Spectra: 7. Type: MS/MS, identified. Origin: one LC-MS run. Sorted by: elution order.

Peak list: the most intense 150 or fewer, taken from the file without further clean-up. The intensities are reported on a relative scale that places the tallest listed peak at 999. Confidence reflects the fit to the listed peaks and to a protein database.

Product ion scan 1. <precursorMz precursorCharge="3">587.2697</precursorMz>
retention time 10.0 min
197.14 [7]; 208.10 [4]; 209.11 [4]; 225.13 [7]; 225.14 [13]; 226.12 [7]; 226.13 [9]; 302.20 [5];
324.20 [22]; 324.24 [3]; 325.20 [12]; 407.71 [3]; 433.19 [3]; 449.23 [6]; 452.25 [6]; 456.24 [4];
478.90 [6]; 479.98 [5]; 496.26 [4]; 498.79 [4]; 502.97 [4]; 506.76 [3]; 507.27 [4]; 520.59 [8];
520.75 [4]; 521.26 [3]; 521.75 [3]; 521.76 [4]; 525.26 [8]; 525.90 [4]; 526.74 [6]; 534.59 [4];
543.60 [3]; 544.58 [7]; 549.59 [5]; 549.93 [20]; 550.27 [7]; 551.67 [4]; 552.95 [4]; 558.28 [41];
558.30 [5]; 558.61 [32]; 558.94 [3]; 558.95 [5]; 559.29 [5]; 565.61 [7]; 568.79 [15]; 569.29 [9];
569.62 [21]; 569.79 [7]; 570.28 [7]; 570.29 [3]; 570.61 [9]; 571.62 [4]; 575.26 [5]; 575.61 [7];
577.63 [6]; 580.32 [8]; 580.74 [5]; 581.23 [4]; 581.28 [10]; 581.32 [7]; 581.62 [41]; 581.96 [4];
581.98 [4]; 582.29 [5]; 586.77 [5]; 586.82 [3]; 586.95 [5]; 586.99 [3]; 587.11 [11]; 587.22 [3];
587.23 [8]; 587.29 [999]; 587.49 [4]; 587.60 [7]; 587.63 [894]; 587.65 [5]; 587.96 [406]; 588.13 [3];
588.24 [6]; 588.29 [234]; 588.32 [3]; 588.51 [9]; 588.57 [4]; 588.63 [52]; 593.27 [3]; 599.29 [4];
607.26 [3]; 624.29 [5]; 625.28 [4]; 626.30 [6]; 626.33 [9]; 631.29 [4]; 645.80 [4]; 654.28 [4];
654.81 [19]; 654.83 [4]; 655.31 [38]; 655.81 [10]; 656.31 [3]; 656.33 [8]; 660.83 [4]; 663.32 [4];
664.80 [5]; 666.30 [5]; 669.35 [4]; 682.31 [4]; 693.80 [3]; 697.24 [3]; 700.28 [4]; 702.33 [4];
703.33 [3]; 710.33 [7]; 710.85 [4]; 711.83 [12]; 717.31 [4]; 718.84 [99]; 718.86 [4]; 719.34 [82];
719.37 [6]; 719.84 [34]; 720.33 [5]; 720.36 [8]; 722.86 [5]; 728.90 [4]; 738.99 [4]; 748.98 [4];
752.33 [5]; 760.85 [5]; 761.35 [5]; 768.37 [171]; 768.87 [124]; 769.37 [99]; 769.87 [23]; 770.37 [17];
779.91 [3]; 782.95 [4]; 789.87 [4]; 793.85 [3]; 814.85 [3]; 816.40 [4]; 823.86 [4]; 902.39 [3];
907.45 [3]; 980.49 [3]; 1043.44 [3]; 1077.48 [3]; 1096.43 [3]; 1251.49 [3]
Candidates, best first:
#1 SHVQGDRMEGQRC(+57.02)SL (confidence 0.99)
Molecular formula: C68H114N26O25S2
Bond coverage: 6 of 14
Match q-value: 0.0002
Residues the ladder does not order: G5-D6, R7-G10, Q11-L15
Interpreted peaks:
- 197.14: a2
- 225.14: b2
- 324.20: b3
- 452.25: b4
- 558.28: y14+++
- 568.79: y9++
- 581.62: precursor-H2O+++
- 624.29: b6
- 654.81: y11++
- 663.32: y5
- 718.84: y12++
- 768.37: y13++

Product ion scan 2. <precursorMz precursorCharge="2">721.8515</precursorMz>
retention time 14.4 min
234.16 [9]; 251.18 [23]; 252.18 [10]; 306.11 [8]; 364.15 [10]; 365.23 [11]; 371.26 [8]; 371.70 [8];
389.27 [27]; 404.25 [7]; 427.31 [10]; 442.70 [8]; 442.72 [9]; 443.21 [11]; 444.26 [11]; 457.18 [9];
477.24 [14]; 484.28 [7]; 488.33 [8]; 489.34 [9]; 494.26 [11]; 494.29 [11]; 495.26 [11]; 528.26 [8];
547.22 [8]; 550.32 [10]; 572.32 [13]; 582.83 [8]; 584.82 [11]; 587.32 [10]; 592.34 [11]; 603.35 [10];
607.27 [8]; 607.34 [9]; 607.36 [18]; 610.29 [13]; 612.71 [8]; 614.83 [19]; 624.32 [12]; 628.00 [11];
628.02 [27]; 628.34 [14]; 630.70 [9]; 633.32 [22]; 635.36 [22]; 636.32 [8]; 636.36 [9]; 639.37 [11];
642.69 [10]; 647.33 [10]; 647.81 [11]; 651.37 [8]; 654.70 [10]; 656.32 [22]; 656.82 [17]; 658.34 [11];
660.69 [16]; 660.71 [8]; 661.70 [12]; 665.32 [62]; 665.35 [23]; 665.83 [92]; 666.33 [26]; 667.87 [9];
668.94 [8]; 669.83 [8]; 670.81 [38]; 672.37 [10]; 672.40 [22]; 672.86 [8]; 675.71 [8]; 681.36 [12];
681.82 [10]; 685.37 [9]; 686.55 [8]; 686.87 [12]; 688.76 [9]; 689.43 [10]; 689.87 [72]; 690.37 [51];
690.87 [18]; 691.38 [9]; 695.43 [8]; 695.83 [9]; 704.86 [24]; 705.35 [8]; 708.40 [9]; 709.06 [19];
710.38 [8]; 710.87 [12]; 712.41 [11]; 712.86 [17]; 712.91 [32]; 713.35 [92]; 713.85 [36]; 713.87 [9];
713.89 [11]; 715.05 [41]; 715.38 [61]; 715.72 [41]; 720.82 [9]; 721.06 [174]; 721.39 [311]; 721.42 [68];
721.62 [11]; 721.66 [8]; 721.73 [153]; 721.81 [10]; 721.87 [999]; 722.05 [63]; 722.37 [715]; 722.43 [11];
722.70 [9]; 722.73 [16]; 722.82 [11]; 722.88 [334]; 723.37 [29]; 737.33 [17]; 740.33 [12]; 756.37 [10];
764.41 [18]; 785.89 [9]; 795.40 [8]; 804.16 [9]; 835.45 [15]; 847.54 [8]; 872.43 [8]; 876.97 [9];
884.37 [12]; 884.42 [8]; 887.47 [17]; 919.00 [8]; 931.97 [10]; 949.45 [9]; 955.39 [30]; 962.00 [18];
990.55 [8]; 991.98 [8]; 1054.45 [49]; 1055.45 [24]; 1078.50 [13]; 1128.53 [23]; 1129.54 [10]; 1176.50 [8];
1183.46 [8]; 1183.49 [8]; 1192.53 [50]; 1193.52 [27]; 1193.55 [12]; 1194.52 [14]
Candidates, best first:
#1 LHNEDQM(+15.99)AVEKL (confidence 0.99)
Molecular formula: C60H99N17O22S
Bond coverage: 9 of 11
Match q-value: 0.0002
Residues the ladder does not order: D5-Q6, K11-L12
Interpreted peaks:
- 251.18: b2
- 365.23: b3
- 389.27: y3
- 477.24: b4-NH3
- 488.33: y4
- 494.26: b4
- 665.32: y11++
- 712.91: precursor-H2O++
- 737.33: b6
- 884.37: b7
- 949.45: y8
- 955.39: b8
- 1054.45: b9
- 1055.45: b9 isotope
- 1078.50: y9
- 1183.49: b10
- 1192.53: y10
- 1193.52: y10 isotope

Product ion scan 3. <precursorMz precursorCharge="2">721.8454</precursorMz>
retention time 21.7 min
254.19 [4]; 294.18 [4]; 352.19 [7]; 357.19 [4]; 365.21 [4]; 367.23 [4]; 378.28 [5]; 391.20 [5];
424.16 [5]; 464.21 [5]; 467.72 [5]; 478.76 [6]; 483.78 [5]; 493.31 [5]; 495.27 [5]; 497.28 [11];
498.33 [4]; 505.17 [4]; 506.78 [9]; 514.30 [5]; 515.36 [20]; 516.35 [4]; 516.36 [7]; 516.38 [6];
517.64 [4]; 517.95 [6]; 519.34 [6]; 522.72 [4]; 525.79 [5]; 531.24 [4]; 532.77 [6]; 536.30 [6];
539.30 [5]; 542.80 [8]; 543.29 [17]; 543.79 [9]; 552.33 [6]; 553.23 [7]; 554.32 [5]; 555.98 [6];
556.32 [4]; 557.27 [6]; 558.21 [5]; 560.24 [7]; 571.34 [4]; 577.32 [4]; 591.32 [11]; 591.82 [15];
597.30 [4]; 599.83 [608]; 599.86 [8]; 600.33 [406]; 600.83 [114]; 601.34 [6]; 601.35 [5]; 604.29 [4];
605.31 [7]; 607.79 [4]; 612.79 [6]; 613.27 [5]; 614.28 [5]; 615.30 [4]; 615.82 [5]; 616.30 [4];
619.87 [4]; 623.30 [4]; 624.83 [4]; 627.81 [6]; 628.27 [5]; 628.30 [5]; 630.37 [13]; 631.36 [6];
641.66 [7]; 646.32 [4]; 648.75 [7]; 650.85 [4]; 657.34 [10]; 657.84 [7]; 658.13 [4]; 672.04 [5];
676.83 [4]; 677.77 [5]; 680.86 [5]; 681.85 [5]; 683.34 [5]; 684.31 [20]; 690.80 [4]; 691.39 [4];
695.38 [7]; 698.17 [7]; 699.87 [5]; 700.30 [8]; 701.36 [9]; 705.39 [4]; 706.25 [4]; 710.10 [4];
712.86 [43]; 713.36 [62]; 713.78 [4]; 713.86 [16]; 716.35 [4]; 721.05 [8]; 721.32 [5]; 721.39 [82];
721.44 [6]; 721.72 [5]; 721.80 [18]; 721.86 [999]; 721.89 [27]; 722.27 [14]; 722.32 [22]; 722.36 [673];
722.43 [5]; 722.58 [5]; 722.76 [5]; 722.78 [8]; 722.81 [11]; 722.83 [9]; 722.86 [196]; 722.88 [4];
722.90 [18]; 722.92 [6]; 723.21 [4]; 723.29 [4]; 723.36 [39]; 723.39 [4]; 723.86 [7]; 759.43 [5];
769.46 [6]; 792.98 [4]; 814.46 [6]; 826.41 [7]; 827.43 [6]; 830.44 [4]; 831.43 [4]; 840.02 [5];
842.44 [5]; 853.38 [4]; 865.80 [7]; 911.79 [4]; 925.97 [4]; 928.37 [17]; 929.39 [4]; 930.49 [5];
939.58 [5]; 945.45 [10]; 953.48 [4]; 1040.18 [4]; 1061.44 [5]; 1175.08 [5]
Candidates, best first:
#1 EDPRDAEDAVRGL (confidence 0.99)
Molecular formula: C58H95N19O24
Bond coverage: 4 of 12
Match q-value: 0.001
Residues the ladder does not order: E1-D2, P3-A6, A9-L13
Interpreted peaks:
- 515.36: y5
- 516.35: y5 isotope
- 599.83: y11++
- 630.37: y6
- 631.36: y6 isotope
- 684.31: b6
- 712.86: precursor-H2O++

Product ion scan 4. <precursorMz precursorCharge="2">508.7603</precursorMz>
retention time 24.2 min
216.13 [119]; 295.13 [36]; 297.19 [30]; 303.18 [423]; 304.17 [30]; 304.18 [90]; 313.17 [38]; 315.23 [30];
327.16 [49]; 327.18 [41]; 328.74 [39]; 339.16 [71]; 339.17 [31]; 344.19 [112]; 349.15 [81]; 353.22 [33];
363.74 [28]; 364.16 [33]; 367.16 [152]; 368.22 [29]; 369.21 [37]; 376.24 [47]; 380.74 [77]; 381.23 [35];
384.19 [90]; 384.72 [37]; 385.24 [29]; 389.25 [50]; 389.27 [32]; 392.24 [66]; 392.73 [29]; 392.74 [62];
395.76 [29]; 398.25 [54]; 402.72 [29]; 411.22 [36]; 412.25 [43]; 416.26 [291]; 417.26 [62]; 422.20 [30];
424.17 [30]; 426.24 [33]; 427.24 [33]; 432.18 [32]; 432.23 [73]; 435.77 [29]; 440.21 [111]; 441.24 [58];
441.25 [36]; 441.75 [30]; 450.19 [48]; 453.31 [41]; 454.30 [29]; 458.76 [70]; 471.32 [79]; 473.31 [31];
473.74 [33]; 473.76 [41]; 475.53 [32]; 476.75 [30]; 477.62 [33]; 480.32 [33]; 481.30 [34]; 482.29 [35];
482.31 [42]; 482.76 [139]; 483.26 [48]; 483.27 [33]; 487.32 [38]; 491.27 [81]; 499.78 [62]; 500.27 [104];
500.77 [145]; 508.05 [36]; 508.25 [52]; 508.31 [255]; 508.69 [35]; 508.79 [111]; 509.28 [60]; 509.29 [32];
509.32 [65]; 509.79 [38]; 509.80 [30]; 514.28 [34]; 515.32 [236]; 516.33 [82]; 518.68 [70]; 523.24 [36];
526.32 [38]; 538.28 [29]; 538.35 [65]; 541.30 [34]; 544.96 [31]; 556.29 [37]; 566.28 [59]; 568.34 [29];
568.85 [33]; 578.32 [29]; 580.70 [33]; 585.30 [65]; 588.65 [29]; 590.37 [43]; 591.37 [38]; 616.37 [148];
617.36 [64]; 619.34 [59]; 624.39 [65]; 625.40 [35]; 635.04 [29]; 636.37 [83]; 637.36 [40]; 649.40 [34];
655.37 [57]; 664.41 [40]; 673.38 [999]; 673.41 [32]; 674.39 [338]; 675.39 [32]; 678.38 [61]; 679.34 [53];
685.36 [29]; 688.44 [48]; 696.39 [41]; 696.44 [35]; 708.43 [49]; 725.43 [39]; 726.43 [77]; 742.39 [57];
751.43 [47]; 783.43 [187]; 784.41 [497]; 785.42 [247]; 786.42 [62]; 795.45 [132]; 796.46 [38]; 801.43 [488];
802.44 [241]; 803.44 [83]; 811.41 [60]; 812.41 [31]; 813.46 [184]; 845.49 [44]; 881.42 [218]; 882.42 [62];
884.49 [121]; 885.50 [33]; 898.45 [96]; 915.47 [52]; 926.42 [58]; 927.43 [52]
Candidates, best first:
#1 TNQGTVIHF (confidence 0.99)
Molecular formula: C45H69N13O14
Bond coverage: 7 of 8
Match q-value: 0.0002
Residues the ladder does not order: H8-F9
Interpreted peaks:
- 216.13: b2
- 303.18: y2
- 327.16: b3-NH3
- 344.19: b3
- 384.19: b4-NH3
- 416.26: y3
- 417.26: y3 isotope
- 515.32: y4
- 516.33: y4 isotope
- 616.37: y5
- 617.36: y5 isotope
- 673.38: y6
- 696.39: b7-H2O
- 783.43: y7-H2O
- 784.41: y7-NH3
- 785.42: y7-NH3 isotope
- 801.43: y7
- 802.44: y7 isotope
- 898.45: y8-NH3
- 915.47: y8

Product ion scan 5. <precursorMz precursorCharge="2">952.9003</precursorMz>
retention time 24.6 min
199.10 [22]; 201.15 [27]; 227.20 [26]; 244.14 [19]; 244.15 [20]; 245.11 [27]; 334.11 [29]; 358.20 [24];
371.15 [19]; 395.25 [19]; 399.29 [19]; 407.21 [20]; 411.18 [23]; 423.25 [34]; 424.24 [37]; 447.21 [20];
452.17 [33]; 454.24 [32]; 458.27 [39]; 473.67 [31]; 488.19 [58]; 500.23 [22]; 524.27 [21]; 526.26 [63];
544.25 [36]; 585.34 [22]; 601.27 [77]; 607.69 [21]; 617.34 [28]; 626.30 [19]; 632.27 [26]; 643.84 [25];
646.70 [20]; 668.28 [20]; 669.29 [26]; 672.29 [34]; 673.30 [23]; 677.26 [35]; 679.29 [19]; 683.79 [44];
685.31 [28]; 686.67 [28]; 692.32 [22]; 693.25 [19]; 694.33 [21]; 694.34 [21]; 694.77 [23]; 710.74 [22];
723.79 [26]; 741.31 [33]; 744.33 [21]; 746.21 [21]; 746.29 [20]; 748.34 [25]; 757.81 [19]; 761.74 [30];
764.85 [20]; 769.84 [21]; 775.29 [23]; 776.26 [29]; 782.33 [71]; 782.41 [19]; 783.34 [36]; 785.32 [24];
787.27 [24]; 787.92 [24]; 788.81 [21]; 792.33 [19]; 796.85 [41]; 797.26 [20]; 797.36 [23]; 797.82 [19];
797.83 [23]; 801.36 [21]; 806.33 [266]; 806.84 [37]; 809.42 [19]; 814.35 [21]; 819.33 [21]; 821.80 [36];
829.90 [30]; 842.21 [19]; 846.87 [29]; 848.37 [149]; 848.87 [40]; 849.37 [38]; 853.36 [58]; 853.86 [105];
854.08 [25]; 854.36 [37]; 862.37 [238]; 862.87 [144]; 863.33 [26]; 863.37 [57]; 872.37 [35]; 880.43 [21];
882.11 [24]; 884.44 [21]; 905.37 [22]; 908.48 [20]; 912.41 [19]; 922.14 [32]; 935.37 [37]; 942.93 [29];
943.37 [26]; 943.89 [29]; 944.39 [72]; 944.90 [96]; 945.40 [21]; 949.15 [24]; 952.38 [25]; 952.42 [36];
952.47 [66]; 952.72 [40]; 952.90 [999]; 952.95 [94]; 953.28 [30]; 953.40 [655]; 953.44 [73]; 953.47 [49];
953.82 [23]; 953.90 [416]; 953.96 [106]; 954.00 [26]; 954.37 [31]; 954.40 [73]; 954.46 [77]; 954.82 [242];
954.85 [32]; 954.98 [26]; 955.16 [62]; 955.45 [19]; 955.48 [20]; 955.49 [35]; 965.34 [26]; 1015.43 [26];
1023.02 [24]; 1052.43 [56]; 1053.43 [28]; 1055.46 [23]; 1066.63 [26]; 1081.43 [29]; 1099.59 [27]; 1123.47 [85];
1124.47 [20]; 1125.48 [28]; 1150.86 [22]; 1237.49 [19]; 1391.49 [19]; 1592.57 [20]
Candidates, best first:
#1 NQSKGMDSGFAGGEDEIY (confidence 0.99)
Molecular formula: C79H117N21O32S
Bond coverage: 8 of 17
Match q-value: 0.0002
Residues the ladder does not order: N1-K4, G5-S8, E14-D15, E16-I17
Interpreted peaks:
- 407.21: y3-NH3
- 424.24: y3
- 458.27: b4
- 668.28: y5
- 744.33: b7-NH3
- 782.33: y7
- 848.37: b8
- 853.36: y8
- 862.37: b17++
- 905.37: b9
- 943.89: precursor-H2O++
- 1052.43: b10
- 1053.43: b10 isotope
- 1123.47: b11
- 1124.47: b11 isotope
- 1237.49: b13
- 1592.57: b16-H2O

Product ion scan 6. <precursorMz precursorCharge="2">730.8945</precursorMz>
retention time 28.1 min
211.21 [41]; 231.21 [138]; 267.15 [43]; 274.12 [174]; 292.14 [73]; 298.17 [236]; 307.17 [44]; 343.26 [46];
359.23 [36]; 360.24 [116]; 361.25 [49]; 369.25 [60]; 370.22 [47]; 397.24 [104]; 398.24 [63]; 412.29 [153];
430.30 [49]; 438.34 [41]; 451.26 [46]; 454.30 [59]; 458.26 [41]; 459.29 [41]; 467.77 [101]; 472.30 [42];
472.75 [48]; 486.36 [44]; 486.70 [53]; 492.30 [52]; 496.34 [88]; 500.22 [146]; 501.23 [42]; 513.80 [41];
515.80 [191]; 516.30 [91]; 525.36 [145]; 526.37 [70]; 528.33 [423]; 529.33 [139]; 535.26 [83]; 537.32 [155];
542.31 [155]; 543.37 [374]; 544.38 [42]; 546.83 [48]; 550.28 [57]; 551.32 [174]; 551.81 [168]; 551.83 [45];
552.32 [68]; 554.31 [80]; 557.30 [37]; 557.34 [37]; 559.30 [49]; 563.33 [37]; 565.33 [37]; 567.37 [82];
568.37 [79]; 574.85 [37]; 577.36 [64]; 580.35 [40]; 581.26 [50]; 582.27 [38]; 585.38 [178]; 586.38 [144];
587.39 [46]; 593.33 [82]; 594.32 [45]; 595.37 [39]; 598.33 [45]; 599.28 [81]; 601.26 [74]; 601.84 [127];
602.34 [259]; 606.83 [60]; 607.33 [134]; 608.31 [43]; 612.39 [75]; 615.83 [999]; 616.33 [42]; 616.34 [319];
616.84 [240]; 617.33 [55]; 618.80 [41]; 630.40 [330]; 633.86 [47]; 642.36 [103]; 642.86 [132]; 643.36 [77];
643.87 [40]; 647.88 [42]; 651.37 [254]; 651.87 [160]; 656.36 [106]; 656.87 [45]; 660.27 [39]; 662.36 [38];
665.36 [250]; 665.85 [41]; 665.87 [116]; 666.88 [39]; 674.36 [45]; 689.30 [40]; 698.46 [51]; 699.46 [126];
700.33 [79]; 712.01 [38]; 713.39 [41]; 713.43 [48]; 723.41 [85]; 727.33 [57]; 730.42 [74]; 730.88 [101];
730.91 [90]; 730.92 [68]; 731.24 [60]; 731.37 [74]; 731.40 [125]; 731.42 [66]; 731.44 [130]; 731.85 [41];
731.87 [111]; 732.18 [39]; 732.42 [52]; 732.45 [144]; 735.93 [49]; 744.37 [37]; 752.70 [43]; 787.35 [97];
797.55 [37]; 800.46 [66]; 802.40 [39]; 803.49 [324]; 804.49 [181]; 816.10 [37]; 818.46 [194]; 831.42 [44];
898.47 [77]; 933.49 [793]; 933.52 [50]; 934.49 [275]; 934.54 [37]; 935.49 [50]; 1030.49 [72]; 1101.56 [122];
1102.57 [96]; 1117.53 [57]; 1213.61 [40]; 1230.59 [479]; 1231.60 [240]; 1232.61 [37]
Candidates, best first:
#1 SLKTISTSDPAEVL (confidence 0.99)
Molecular formula: C63H109N15O24
Bond coverage: 8 of 13
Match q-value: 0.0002
Residues the ladder does not order: S1-T4, T7-S8, V13-L14
Interpreted peaks:
- 231.21: y2
- 360.24: y3
- 412.29: b4-H2O
- 430.30: b4
- 525.36: b5-H2O
- 528.33: y5
- 529.33: y5 isotope
- 543.37: b5
- 544.38: b5 isotope
- 602.34: a6
- 612.39: b6-H2O
- 615.83: b12++
- 630.40: b6
- 643.36: y6
- 713.43: b7-H2O
- 800.46: b8-H2O
- 818.46: b8
- 831.42: y8
- 933.49: b9
- 1030.49: b10
- 1101.56: b11
- 1102.57: b11 isotope
- 1213.61: b12-NH3
- 1230.59: b12
- 1231.60: b12 isotope

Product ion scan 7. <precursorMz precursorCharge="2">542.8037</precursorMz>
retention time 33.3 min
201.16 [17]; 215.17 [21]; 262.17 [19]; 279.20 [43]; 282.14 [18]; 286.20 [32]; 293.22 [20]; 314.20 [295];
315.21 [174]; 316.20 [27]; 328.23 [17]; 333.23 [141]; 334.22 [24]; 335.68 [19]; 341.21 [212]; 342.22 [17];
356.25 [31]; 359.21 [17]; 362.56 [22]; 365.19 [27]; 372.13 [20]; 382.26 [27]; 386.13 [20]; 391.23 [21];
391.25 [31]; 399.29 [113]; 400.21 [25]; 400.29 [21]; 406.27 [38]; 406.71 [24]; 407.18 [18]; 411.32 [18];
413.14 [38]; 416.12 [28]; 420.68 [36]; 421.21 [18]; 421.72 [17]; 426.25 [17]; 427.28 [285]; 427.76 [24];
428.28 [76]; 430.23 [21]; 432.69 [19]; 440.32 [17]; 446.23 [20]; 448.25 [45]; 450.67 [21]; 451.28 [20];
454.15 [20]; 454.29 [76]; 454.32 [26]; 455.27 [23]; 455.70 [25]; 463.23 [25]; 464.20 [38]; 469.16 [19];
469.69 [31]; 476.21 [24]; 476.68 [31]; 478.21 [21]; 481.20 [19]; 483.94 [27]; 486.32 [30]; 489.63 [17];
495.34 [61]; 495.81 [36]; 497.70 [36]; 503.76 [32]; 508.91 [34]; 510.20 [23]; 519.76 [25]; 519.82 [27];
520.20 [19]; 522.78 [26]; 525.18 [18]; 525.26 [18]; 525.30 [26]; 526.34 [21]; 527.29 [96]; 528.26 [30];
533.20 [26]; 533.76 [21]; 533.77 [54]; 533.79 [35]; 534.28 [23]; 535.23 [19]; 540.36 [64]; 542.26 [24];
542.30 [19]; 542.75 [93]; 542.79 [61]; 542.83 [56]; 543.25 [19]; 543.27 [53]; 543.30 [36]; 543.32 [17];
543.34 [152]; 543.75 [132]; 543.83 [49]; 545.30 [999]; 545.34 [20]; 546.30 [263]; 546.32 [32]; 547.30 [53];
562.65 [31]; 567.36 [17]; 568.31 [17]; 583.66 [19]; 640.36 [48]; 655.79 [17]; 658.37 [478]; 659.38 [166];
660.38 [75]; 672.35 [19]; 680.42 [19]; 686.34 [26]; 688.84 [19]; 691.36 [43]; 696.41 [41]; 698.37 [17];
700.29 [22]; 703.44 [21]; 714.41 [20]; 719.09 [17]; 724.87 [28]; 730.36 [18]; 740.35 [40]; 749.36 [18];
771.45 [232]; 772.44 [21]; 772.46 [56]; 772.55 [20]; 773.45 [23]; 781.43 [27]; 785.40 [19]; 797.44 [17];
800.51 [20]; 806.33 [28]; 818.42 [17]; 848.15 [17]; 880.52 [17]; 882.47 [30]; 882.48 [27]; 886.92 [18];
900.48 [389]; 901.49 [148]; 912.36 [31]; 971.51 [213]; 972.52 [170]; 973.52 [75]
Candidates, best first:
#1 IAELLPDKW (confidence 0.99)
Molecular formula: C52H81N11O14
Bond coverage: 7 of 8
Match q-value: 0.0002
Residues the ladder does not order: K8-W9
Interpreted peaks:
- 286.20: a3
- 314.20: b3
- 333.23: y2
- 399.29: a4
- 427.28: b4
- 430.23: y3-H2O
- 448.25: y3
- 527.29: y4-H2O
- 540.36: b5
- 545.30: y4
- 640.36: y5-H2O
- 658.37: y5
- 659.38: y5 isotope
- 771.45: y6
- 772.44: y6 isotope
- 882.47: y7-H2O
- 900.48: y7
- 901.49: y7 isotope
- 971.51: y8

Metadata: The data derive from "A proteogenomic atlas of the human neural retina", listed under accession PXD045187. The sample derives from Homo sapiens. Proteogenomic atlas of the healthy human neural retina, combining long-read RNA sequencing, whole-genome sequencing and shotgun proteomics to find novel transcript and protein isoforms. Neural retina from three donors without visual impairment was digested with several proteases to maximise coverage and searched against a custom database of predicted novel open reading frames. Peptides were produced with chymotrypsin as the protease. These spectra were measured on timsTOF Pro 2. MS2 resolution: low (0.5 m/z tolerance).